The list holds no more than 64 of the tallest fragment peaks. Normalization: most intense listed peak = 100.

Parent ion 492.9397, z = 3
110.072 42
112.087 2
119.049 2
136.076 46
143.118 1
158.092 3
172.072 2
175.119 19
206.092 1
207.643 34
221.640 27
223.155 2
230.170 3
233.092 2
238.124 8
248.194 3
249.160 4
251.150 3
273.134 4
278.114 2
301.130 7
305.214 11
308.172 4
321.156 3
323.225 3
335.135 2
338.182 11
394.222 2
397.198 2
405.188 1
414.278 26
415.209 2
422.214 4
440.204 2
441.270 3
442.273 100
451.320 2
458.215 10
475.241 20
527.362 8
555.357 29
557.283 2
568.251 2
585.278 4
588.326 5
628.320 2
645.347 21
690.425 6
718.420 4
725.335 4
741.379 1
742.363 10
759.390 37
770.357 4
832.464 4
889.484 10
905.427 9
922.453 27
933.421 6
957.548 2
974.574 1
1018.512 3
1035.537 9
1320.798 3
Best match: (tmtpro)-HLYNGIHYR
Conf.: 99%
Close rivals: none
Monoisotopic mass: 1475.7958 Da
Explained intensity: 85%
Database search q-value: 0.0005
From protein: NAD(P)H oxidoreductase RTN4IP1, mitochondrial (RTN4IP1, A0A9F2NHS3)
Location: 336-344
Taxon: Python bivittatus
Neutral mass: 1475.797 Da
Order not fixed by the main ion series: none
What each peak is:
imm H 110.072
imm R-NH3 112.087
imm Y 136.076
y1-NH3 158.092
internal NG 172.072
y1 175.119
b1 2+ 221.640
internal IH-CO 223.155
y3 2+ 238.124
internal IH 251.150
internal HY-CO 273.134
internal YN 278.114
internal HY 301.130
intact tag 305.214
internal GIH 308.172
y2-NH3 321.156
internal YNG 335.135
y2 338.182
a1 414.278
internal NGIH 422.214
b1 442.273
y3-NH3 458.215
y3 475.241
a2 527.362
b2 555.357
y4 588.326
y5-NH3 628.320
y5 645.347
a3 690.425
b3 718.420
y6-NH3 742.363
y6 759.390
b4 832.464
b5 889.484
y7-NH3 905.427
y7 922.453
y8-NH3 1018.512
y8 1035.537

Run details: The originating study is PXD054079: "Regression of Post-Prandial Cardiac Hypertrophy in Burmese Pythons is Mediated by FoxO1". Sample: Python bivittatus. Conditions of this sample: material: heart ventricle tissue; mixed: pooled feeding timepoints (TMT multiplex). The digestion used trypsin. Instrument of acquisition: Q Exactive HF-X. Fragment m/z values are singly charged equivalents where a charge could be assigned, and as recorded otherwise.